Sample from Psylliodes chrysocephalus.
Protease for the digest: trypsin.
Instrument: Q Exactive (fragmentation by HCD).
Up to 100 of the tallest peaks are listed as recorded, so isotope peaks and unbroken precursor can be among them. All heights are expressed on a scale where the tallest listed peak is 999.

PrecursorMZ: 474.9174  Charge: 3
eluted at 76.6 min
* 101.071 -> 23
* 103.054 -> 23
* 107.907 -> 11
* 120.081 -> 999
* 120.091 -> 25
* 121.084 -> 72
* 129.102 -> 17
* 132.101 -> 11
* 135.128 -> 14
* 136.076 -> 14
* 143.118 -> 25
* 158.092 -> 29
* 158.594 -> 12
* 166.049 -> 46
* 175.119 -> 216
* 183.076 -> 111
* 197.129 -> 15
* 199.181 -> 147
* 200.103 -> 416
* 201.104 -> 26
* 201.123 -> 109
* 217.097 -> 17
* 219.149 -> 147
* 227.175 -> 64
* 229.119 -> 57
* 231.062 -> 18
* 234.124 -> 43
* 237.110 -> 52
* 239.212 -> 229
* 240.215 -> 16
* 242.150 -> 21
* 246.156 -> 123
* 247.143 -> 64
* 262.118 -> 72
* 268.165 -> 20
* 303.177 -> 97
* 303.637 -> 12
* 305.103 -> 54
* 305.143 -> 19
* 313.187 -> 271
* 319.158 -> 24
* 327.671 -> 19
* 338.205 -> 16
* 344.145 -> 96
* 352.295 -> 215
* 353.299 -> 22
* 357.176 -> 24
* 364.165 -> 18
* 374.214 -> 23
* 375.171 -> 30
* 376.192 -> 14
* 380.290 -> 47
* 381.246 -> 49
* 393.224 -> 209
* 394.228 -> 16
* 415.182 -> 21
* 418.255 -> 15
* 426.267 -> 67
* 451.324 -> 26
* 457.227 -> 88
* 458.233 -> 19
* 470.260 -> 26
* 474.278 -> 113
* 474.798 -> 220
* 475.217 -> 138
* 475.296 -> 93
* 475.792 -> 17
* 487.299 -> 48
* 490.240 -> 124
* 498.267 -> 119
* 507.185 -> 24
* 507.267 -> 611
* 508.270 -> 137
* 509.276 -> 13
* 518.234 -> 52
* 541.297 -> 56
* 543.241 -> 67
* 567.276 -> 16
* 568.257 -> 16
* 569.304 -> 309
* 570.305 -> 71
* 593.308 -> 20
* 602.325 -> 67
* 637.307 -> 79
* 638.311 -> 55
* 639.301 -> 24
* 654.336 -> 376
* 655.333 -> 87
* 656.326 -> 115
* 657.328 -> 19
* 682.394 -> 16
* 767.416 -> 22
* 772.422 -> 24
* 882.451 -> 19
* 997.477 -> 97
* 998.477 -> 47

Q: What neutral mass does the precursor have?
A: (m/z − 1.00728) × 3 = 1421.730 Da.

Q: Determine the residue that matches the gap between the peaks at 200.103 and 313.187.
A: A gap of 113.084 fits leucine or isoleucine (L/I), residue mass 113.084.

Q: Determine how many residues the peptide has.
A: The peptide is 12 residues long.

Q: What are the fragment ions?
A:
120.081 → Imm-F
507.267 → y4
200.103 → b2
654.336 → y5
313.187 → b3
175.119 → y1
393.224 → y3
199.181 → II-CO internal
508.270 → y4 M+1
490.240 → y4-NH3
246.156 → y2
656.326 → b6
183.076 → b2-NH3
201.123 → ID-CO internal
997.477 → y8
344.145 → IDD internal
457.227 → IIDD internal
637.307 → y5-NH3
262.118 → FN internal
121.084 → Imm-F M+1
426.267 → b4
227.175 → II internal
229.119 → ID internal
541.297 → b5
638.311 → y5-NH3 M+1
998.477 → y8 M+1
234.124 → FN-CO internal
158.092 → y1-NH3
201.104 → b2 M+1
470.260 → QIID internal
639.301 → b6-NH3
319.158 → y5-NH3²⁺
101.071 → Imm-Q
767.416 → y6
242.150 → QI internal
327.671 → y5²⁺
458.233 → IIDD internal M+1
657.328 → b6 M+1
882.451 → y7
231.062 → DD internal
394.228 → y3 M+1
509.276 → y4 M+2

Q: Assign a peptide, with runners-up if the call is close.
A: AQIIDDLFNFAR (0.99)

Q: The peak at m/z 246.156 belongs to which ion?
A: For m/z 246.156, the assignment is y2: the last 2 residues (AR), charge 1+.

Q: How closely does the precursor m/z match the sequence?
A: The computed m/z is 474.9174; the error is therefore 0.0 ppm.